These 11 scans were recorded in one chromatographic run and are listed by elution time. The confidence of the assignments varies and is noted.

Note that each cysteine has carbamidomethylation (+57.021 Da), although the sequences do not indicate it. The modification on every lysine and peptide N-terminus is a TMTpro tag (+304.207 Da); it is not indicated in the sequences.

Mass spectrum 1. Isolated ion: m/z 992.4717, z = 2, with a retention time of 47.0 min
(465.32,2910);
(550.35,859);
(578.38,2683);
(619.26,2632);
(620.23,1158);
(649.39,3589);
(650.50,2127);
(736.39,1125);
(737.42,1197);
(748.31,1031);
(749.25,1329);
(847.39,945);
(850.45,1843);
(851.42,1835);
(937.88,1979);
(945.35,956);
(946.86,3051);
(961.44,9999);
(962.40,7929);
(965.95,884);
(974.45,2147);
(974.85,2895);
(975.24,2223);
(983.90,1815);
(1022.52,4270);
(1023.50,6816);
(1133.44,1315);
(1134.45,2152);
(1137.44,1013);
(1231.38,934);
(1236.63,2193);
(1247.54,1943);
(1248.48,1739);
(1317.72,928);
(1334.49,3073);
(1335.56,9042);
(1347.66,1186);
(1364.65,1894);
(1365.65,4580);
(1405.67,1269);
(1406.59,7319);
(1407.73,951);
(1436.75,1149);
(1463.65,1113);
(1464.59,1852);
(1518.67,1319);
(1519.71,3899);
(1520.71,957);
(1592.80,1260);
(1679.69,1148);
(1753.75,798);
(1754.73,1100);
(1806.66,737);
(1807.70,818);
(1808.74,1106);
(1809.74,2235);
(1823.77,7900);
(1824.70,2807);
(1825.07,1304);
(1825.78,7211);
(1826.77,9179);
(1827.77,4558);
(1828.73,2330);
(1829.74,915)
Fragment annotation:
mz,ion
619.26,y5
748.31,y6
847.39,y7
961.44,y8
1133.44,y10
1335.56,y12
1406.59,y13
1519.71,y14
465.32,b1
578.38,b2
649.39,b3
736.39,b4
851.42,b5
1023.50,b7
1137.44,b8
1236.63,b9
1365.65,b10
1464.59,b11
1592.80,b12
1809.74,b14
1347.66,b10-H2O
550.35,a2
1436.75,a11
620.23,y5 M+1
1407.73,y13 M+1
1520.71,y14 M+1
Best candidate: CLASN[Deamidated]GDNVEVQGCR
Reliability: 0.50
Next best: CLASNGDN[Deamidated]VEVQGCR (prob. 0.35)
Measured neutral mass: 1982.929 Da

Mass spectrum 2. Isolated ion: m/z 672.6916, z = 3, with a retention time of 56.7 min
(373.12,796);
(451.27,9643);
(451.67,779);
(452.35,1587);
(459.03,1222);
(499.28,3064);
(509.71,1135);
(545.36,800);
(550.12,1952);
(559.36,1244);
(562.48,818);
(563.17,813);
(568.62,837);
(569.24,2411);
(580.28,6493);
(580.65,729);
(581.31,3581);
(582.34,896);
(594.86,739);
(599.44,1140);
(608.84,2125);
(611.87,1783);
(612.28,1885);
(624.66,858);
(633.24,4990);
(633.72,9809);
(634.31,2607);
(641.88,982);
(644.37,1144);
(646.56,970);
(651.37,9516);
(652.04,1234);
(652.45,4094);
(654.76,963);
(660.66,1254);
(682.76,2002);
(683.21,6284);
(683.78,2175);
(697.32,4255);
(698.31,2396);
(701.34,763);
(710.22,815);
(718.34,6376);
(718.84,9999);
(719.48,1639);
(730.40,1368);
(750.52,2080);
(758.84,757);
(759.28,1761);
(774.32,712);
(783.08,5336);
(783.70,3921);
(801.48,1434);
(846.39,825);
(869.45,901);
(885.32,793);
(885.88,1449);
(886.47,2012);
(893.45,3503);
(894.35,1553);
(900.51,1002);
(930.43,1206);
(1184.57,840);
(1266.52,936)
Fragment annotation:
mz,ion
451.27,y1
580.28,y2
651.37,y3
750.52,y4
697.32,b3
893.45,b5
569.24,b7 2+
633.72,b8 2+
683.21,b9 2+
718.84,b10 2+
783.08,b11 2+
698.31,b3 M+1
894.35,b5 M+1
Best candidate: DNYPVDQEVAEK selected as M+1
Reliability: 0.98
Modified residues: only the fixed ones | Measured neutral mass: 2015.053 Da (M+1 peak)

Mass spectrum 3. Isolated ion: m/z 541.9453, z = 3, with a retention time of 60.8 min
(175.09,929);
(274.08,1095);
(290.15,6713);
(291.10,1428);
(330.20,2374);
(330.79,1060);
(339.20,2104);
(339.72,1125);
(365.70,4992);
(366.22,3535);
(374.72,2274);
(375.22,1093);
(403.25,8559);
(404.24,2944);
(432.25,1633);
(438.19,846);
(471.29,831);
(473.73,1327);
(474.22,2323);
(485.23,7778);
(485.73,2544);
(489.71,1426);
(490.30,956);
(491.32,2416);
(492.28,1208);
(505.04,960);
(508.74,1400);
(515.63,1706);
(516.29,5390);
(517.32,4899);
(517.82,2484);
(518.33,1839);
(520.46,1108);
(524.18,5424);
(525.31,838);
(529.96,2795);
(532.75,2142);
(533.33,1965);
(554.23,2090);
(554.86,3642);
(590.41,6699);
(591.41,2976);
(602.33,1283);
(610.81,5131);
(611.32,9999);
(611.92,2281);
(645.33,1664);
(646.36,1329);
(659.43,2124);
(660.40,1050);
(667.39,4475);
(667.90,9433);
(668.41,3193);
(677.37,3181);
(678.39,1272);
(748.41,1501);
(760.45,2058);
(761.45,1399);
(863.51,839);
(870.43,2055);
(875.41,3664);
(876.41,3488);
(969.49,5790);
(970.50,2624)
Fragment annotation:
mz,ion
175.09,y1
290.15,y2
403.25,y3
516.29,y4
645.33,y5
760.45,y6
875.41,y7
438.19,y7 2+
473.73,y8 2+
491.32,b2
590.41,b3
677.37,b4
748.41,b5
863.51,b6
432.25,b6 2+
489.71,b7 2+
554.23,b8 2+
610.81,b9 2+
667.39,b10 2+
404.24,y3 M+1
591.41,b3 M+1
678.39,b4 M+1
Best candidate: GEVSADDELLDR selected as M+1
Reliability: 0.99
Modified residues: only the fixed ones | Measured neutral mass: 1622.814 Da (M+1 peak)

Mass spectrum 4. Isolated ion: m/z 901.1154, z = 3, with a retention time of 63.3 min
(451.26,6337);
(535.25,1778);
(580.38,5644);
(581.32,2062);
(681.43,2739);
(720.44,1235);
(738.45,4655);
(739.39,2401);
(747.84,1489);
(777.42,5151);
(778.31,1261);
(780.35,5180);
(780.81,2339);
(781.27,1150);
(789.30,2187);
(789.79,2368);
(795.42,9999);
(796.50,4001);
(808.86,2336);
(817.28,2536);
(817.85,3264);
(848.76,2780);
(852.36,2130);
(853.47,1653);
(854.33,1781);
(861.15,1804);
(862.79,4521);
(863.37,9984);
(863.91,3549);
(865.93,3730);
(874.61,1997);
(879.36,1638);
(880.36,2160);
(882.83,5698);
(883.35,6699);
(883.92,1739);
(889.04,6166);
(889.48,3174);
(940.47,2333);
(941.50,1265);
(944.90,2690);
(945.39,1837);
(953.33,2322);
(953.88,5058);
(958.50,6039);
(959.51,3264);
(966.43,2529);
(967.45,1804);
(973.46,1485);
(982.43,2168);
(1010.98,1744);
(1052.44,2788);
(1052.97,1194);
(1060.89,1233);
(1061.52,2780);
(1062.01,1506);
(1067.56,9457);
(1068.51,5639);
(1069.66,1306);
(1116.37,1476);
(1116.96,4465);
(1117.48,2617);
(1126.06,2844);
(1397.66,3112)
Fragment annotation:
mz,ion
451.26,y1
580.38,y2
681.43,y3
738.45,y4
795.42,y5
958.50,y6
817.85,y12 2+
535.25,b2
852.36,b5
966.43,b6
1067.56,b7
747.84,b11 2+
953.88,b14 2+
982.43,b15 2+
1060.89,b17 2+
720.44,y4-H2O
940.47,y6-H2O
581.32,y2 M+1
739.39,y4 M+1
796.50,y5 M+1
959.51,y6 M+1
967.45,b6 M+1
1068.51,b7 M+1
Best candidate: TEGPYNTPDQSTFYGGTEK selected as M+1
Reliability: 0.95
Modified residues: only the fixed ones | Measured neutral mass: 2700.324 Da (M+1 peak)

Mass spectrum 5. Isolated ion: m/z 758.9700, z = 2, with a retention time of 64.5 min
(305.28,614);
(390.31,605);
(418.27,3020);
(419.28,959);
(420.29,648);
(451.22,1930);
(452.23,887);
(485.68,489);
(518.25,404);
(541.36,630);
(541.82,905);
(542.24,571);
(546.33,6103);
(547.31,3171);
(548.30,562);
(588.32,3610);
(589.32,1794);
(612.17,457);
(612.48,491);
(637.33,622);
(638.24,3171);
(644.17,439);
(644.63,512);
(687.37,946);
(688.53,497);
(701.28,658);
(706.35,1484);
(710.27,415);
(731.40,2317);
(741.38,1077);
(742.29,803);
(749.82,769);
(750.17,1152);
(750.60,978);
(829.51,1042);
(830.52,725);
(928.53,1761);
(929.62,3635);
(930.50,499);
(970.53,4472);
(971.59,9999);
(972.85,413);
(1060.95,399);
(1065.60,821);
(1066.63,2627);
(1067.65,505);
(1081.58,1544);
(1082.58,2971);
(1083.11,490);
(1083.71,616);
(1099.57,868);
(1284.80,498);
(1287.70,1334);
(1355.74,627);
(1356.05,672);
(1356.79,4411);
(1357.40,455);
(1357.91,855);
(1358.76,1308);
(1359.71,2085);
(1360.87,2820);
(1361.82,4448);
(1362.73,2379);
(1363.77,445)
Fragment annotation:
mz,ion
451.22,y1
588.32,y2
687.37,y3
970.53,y5
485.68,y5 2+
418.27,b1
546.33,b2
829.51,b4
928.53,b5
1065.60,b6
1081.58,y6-NH3
390.31,a1
518.25,a2
419.28,b1 M+1
589.32,y2 M+1
688.53,y3 M+1
Best candidate: LQPWVHK selected as M+1
Reliability: 0.95
Modified residues: only the fixed ones | Measured neutral mass: 1515.925 Da (M+1 peak)

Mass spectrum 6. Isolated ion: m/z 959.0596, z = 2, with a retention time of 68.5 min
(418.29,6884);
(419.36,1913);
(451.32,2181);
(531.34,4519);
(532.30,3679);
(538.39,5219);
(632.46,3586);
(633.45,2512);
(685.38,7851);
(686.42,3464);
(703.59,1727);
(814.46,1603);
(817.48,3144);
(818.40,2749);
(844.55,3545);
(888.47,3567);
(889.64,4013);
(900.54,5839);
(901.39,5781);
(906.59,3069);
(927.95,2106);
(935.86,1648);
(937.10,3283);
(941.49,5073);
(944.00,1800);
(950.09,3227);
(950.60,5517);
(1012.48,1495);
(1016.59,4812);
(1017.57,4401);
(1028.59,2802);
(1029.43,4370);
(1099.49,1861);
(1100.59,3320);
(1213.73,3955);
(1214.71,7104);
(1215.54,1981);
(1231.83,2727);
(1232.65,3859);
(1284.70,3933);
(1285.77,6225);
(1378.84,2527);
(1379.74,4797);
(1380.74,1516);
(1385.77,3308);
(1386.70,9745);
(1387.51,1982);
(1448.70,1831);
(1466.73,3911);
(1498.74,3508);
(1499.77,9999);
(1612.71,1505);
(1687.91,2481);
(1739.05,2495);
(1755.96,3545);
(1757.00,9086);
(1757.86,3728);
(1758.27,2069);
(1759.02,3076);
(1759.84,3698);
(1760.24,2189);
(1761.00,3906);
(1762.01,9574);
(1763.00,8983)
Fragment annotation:
mz,ion
451.32,y1
538.39,y2
685.38,y3
900.54,y5
1028.59,y6
1099.49,y7
1213.73,y8
1284.70,y9
1385.77,y10
1498.74,y11
418.29,b1
531.34,b2
632.46,b3
703.59,b4
817.48,b5
888.47,b6
1016.59,b7
1231.83,b9
1378.84,b10
1448.70,b11-NH3
419.36,b1 M+1
686.42,y3 M+1
Best candidate: LLTANAQSQFSK selected as M+1
Reliability: 0.90
Next best: LLTANAQSQ[Deamidated]FSK (prob. 0.05)
The 1 Da shift has two readings: isotope or deamidation.
Modified residues: only the fixed ones | Measured neutral mass: 1916.105 Da (M+1 peak)

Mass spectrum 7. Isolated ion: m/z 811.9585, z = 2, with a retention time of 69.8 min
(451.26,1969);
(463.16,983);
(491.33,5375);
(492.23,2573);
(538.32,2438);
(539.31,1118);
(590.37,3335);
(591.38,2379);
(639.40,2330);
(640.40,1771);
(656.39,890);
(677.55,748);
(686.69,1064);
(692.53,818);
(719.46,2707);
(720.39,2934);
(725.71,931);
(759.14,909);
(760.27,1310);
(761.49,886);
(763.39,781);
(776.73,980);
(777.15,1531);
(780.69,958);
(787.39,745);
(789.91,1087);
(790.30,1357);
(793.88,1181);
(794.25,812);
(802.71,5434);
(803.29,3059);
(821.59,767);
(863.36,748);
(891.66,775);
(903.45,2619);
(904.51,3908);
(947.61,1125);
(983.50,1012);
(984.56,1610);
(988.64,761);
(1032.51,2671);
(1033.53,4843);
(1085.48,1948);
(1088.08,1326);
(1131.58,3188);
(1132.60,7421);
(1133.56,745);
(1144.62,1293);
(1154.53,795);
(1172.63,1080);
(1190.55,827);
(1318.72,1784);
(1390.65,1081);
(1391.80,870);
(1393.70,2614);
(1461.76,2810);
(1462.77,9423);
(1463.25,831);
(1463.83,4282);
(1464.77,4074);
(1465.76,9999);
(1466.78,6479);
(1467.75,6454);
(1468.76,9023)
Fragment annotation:
mz,ion
451.26,y1
538.32,y2
639.40,y3
903.45,y5
1032.51,y6
1131.58,y7
491.33,b1
590.37,b2
719.46,b3
983.50,b5
1154.53,b7-NH3
802.71,p-H2O 2+
803.29,p-NH3 2+
539.31,y2 M+1
Best candidate: WVETYTSK selected as M+1
Reliability: 0.99
Modified residues: only the fixed ones | Measured neutral mass: 1621.902 Da (M+1 peak)

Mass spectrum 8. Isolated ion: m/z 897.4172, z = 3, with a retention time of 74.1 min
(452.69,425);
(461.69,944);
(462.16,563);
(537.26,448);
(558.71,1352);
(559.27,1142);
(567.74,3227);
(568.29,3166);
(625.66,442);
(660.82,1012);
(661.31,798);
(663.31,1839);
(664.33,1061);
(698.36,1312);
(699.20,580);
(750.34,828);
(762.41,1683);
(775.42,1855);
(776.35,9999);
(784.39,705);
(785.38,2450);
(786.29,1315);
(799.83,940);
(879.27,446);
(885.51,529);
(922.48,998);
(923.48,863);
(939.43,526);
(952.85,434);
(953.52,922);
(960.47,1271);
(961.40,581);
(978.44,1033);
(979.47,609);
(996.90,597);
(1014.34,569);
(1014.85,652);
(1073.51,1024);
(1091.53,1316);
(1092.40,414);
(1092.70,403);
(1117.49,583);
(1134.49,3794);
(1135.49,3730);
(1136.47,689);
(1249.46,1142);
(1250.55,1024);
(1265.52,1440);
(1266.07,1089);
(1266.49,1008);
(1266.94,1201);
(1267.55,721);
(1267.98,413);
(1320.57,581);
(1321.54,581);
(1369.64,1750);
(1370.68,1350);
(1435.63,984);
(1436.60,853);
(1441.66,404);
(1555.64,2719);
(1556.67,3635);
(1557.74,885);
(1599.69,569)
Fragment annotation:
mz,ion
698.36,y6
785.38,y7
922.48,y8
461.69,y8 2+
1134.49,y10
567.74,y10 2+
1249.46,y11
1320.57,y12
660.82,y12 2+
1435.63,y13
799.83,y14 2+
776.35,y20 3+
663.31,b3
762.41,b4
978.44,b6
1091.53,b7
1369.64,b9
1555.64,b11
952.85,b14 2+
996.90,b15 2+
558.71,y10-H2O 2+
960.47,b6-H2O
1073.51,b7-H2O
699.20,y6 M+1
786.29,y7 M+1
961.40,b6-H2O M+1
979.47,b6 M+1
1092.40,b7 M+1
1250.55,y11 M+1
1321.54,y12 M+1
1370.68,b9 M+1
1436.60,y13 M+1
Best candidate: GWDVESLYDADPDHSGTTYTR selected as M+1
Reliability: 0.99
Modified residues: only the fixed ones | Measured neutral mass: 2689.230 Da (M+1 peak)

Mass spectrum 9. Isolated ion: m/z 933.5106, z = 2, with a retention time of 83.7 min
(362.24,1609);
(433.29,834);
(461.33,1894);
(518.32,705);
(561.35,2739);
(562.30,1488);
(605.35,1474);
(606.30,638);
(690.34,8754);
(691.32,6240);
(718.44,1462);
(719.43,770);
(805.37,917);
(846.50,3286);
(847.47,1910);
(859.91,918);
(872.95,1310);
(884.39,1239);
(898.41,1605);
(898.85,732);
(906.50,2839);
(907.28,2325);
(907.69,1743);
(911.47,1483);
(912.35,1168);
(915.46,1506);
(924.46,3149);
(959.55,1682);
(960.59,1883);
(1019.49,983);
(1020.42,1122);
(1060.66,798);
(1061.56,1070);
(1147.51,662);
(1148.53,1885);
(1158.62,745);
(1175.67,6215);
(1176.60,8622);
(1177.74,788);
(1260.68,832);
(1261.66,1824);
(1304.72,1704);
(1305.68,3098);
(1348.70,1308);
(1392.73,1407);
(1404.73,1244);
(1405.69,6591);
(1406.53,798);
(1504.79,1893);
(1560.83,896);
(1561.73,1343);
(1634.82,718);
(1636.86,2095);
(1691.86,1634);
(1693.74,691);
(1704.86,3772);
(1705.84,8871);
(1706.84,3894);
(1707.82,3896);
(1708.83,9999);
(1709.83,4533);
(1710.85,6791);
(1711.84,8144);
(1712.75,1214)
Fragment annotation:
mz,ion
561.35,y4
690.34,y5
805.37,y6
906.50,y7
1019.49,y8
1148.53,y9
1261.66,y10
1348.70,y11
1405.69,y12
1504.79,y13
362.24,b1
461.33,b2
518.32,b3
605.35,b4
718.44,b5
847.47,b6
960.59,b7
1061.56,b8
1176.60,b9
1305.68,b10
1392.73,b11
1691.86,b13
1158.62,b9-H2O
1560.83,b12-H2O
1561.73,b12-NH3
433.29,a2
924.46,p-H2O 2+
606.30,b4 M+1
719.43,b5 M+1
1177.74,b9 M+1
1406.53,y12 M+1
Best candidate: GVGSLQ[Deamidated]ITDESWLR
Reliability: 0.90
Modified residues: deamidation on Q6 | Error: +11.3 ppm | Measured neutral mass: 1865.007 Da

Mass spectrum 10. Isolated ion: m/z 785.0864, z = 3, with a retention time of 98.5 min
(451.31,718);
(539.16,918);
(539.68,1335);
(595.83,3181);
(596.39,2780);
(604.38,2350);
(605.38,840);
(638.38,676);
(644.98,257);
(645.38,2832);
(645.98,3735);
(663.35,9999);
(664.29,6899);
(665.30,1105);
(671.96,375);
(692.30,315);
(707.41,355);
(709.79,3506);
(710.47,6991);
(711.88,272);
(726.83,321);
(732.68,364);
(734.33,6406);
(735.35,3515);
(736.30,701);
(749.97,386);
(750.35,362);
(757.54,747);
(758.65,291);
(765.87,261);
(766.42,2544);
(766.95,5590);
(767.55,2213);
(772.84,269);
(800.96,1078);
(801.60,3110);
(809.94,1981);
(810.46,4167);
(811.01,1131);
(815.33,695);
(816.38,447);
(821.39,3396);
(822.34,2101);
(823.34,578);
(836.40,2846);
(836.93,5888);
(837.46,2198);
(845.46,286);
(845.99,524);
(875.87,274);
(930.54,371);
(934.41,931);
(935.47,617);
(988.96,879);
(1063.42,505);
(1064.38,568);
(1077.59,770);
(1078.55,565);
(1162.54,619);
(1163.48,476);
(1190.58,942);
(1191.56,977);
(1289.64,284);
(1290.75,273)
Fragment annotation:
mz,ion
451.31,y3
663.35,y5
734.33,y6
821.39,y7
934.41,y8
1063.42,y9
1162.54,y10
638.38,y11 2+
711.88,y12 2+
604.38,b3
815.33,b5
930.54,b6
1077.59,b7
1190.58,b8
1289.64,b9
709.79,b10 2+
766.42,b11 2+
809.94,b12 2+
845.46,b13 2+
757.54,b11-H2O 2+
800.96,b12-H2O 2+
836.40,b13-H2O 2+
645.38,b9 2+ or y5-H2O
605.38,b3 M+1
735.35,y6 M+1
816.38,b5 M+1
822.34,y7 M+1
935.47,y8 M+1
1078.55,b7 M+1
1163.48,y10 M+1
1290.75,b9 M+1
Best candidate: TVVPNDFIVELSAPDFER selected as M+1
Reliability: 0.99
Modified residues: only the fixed ones | Measured neutral mass: 2352.237 Da (M+1 peak)

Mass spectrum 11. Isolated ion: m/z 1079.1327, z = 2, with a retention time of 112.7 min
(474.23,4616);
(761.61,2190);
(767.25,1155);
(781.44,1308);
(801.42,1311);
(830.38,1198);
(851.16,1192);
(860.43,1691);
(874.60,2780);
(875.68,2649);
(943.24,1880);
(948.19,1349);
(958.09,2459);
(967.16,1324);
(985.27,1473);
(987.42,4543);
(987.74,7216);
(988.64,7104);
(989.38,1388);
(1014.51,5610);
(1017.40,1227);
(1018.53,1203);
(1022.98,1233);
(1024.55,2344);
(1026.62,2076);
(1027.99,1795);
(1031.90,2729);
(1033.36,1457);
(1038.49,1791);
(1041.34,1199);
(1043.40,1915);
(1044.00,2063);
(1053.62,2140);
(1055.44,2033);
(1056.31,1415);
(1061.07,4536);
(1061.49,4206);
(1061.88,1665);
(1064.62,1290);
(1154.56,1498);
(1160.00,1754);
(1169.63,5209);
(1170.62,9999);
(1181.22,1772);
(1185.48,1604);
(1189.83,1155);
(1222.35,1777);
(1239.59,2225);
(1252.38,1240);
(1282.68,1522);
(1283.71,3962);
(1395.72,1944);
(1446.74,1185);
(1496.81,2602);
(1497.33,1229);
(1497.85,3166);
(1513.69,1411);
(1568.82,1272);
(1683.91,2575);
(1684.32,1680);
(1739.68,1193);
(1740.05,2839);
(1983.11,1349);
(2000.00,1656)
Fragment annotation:
mz,ion
474.23,y4
830.38,y8
1169.63,y11
1282.68,y12
1395.72,y13
1496.81,y14
761.61,b4
874.60,b5
987.74,b6
1740.05,b14
Best candidate: LLETLLPELAAVDGIER selected as M+1
Reliability: 0.99
Modified residues: only the fixed ones | Measured neutral mass: 2156.251 Da (M+1 peak)

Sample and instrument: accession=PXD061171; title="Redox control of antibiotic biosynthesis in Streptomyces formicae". The sample material stems from Streptomyces formicae. Sample details: material: whole-cell biomass; medium: SFM agar; time: 5 days growth. The protease used was trypsin. The measurements used Orbitrap Eclipse as the mass spectrometer and CID for fragmentation. Fragment masses are of low resolution, good to about 0.5 m/z.